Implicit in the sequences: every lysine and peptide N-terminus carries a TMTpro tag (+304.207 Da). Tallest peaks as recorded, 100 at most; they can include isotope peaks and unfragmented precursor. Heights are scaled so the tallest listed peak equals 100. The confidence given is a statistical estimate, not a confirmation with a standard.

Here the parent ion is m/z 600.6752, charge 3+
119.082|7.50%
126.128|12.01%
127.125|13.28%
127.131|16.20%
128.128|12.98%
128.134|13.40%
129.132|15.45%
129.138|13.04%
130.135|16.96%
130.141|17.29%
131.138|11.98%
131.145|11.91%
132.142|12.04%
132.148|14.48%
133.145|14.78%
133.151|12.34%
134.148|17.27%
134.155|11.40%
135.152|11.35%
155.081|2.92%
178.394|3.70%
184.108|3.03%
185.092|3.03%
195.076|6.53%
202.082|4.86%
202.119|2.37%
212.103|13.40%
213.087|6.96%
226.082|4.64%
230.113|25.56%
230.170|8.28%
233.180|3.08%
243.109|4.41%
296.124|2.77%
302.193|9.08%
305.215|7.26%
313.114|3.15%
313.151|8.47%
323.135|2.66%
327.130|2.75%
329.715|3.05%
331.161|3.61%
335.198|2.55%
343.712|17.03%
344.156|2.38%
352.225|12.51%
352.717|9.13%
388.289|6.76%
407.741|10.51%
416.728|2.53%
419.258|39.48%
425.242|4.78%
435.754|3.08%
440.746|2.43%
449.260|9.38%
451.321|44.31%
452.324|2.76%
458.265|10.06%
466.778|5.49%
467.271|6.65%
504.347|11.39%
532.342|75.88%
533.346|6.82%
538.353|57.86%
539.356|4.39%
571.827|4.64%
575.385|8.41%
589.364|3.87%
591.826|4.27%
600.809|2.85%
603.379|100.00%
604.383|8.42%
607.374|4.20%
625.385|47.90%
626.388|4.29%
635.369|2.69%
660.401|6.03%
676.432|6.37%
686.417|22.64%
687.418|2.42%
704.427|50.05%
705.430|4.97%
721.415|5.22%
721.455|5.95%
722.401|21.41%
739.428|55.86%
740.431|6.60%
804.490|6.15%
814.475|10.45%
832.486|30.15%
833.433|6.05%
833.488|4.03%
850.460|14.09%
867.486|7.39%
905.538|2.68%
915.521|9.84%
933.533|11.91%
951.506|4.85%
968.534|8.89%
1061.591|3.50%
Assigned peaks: y1 +K at 451.321 | y2 +S at 538.353 | y3 +S at 625.385 | y4 +N at 739.428 | y5 +Q at 867.486 | y6 +T at 968.534 | b1 +N at 419.258 | b2 +L at 532.342 | b3 +A at 603.379 | b4 +T at 704.427 | b5 +Q at 832.486 | b6 +T at 933.533 | b7 +Q at 1061.591 | y3-H2O at 607.374 | y4-H2O at 721.415 | y4-NH3 at 722.401 | y5-NH3 at 850.460 | y5-H2O²⁺ at 425.242 | y6-NH3 at 951.506 | b4-H2O at 686.417 | b5-H2O at 814.475 | b6-H2O at 915.521 | a2 at 504.347 | a3 at 575.385 | a4 at 676.432 | a5 at 804.490 | a6 at 905.538 | internal NS at 202.082 | internal TQ-CO at 202.119 | internal TQ-H2O at 212.103 | internal TQ at 230.113 | internal QN at 243.109 | internal TQT-H2O at 313.151 | internal TQT at 331.161 | internal TQN at 344.156 | intact tag at 305.215 | tag reporter at 126.128 | tag reporter at 127.125 | tag reporter at 127.131 | tag reporter at 128.128 | tag reporter at 128.134 | tag reporter at 129.132 | tag reporter at 129.138 | tag reporter at 130.135 | tag reporter at 130.141 | tag reporter at 131.138 | tag reporter at 131.145 | tag reporter at 132.142 | tag reporter at 132.148 | tag reporter at 133.145 | tag reporter at 133.151 | tag reporter at 134.148 | tag reporter at 134.155 | tag reporter at 135.152 | y1+i at 452.324 | b2+i at 533.346 | y2+i at 539.356 | b3+i at 604.383 | y3+i at 626.388 | b4-H2O+i at 687.418 | b4+i at 705.430 | y4+i at 740.431 | b5+i at 833.488
Suggested sequence: NLATQTQNSSK
Confidence: 99%
Modifications: only the fixed ones
Formula: C63[13C]14H132N18[15N]4O26
Theoretical neutral mass: 1799.0034 Da
Precursor error: +0.2 ppm
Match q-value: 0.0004
From protein: Pre-mRNA-splicing factor SYF2 (SYF2, P53277)
Species: Saccharomyces cerevisiae
Neutral mass: 1799.004 Da

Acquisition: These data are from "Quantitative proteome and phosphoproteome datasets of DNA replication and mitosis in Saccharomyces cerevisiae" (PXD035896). organism=Saccharomyces cerevisiae. The sample: strain: W303; material: cells; genotype: wild type; medium: YEPD (yeast extract, peptone, glucose); method: TMT isobaric labelling. The peptides result from digestion with trypsin. The experiment used HCD for fragmentation.